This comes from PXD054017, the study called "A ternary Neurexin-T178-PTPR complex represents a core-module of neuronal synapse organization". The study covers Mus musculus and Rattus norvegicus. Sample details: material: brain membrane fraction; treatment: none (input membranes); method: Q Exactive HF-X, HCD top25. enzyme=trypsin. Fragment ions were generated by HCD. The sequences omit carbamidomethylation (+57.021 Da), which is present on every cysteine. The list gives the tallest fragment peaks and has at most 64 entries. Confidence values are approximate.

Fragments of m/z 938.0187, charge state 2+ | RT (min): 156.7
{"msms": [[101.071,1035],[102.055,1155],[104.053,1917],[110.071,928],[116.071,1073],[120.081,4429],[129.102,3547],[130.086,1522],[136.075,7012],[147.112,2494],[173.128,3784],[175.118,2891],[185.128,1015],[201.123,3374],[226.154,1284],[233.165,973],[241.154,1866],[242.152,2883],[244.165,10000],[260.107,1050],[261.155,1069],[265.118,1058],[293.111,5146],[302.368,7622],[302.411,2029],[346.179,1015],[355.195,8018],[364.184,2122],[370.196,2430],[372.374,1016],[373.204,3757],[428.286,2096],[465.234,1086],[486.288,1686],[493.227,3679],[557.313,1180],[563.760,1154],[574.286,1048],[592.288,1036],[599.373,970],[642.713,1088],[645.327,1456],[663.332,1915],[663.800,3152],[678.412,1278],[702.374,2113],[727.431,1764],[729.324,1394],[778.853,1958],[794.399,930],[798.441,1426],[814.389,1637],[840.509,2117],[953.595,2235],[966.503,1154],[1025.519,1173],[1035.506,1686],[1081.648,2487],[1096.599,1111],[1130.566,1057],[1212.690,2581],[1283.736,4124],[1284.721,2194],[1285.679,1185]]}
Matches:
- SIYEVAMQLLQILEPK (confidence 0.99)
Modified residues: none
Calculated monoisotopic mass: 1874.0223 Da
Explained intensity: 65%
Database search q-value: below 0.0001
Neutral mass: 1874.023 Da
Order not shown by the fragments: S1-I2
Peak annotations:
147.112 → y1
244.165 → y2
373.204 → y3
486.288 → y4
599.373 → y5
727.431 → y6
840.509 → y7
953.595 → y8
1081.648 → y9
1212.690 → y10
1283.736 → y11
201.123 → b2
364.184 → b3
493.227 → b4
592.288 → b5
663.332 → b6
1035.506 → b9
129.102 → y1-H2O
130.086 → y1-NH3
226.154 → y2-H2O
355.195 → y3-H2O
346.179 → b3-H2O
574.286 → b5-H2O
645.327 → b6-H2O
1130.566 → b10-H2O
173.128 → a2
465.234 → a4
242.152 → internal-QL
260.107 → internal-MQ
265.118 → internal-YE-CO
293.111 → internal-YE
101.071 → imm. Q
102.055 → imm. E
104.053 → imm. M
136.075 → imm. Y
1284.721 → y11 iso1